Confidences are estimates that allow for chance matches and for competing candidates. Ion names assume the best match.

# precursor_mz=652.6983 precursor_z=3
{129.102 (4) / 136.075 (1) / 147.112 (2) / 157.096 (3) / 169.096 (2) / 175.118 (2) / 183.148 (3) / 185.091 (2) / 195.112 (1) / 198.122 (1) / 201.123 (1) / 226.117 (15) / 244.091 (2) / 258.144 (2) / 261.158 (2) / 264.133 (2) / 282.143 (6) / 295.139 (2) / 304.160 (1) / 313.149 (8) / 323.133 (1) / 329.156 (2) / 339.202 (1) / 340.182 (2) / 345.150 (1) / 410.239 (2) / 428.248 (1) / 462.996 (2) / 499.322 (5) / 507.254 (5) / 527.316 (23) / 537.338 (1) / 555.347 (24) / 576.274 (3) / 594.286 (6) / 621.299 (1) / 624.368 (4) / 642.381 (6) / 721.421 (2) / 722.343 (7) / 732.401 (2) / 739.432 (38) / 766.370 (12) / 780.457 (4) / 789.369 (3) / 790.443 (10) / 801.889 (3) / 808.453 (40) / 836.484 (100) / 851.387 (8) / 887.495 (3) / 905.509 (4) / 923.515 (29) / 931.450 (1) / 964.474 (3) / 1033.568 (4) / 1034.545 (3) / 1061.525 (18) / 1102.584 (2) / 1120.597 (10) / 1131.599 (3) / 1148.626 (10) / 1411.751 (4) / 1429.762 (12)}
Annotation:
y1+	147.112
y5+	555.347
y6+	642.381
y7+	739.432
y8+	836.484
y9+	923.515
y11+	1148.626
y14+	1429.762
b5+	527.316
b6+	624.368
b7+	721.421
b8+	808.453
b9+	905.509
b10+	1033.568
b11+	1120.597
y1-H2O+	129.102
y5-H2O+	537.338
y10-NH3+	1034.545
y11-NH3+	1131.599
y14-H2O+	1411.751
b3-H2O+	339.202
b3-NH3+	340.182
b8-H2O+	790.443
b9-H2O+	887.495
b11-H2O+	1102.584
a5+	499.322
a8+	780.457
int PS-CO	157.096
int AP	169.096
int PS	185.091
int PP	195.112
int PQ-CO	198.122
int PQ	226.117
int PPS-H2O	264.133
int PPS	282.143
int SPQ-H2O	295.139
int SPQ	313.149
int PPSPQ	507.254
int PPSPQS	594.286
Ranking:
1. KLDVAPPSPQSPPSPPTLK (0.95)
Elemental formula: C89H146N22O27
Monoisotopic mass: 1955.0728 Da
Error: +0.1 ppm
Explained intensity: 83%
Observed mass: 1955.073 Da
Order not shown by the fragments: K1-A5, P15-L18

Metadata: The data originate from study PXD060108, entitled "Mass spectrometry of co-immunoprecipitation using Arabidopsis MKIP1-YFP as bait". The analysed material came from Arabidopsis thaliana. Soluble leaf proteins immunoprecipitated with anti-YFP µMACS beads; TCA precipitation, microwave trypsin digestion, optional Phoenix cleanup; nanoAcquity C18 90-min gradient, Q Exactive DDA top12 HCD; MaxQuant. Experimental condition: strain: Col-0; extract: anti-YFP co-immunoprecipitate. Protein digestion was performed with trypsin. Measurements were performed with Q Exactive as the instrument. Peaks come from MaxQuant's processed lists, in which most multiply charged fragments are given as 1+.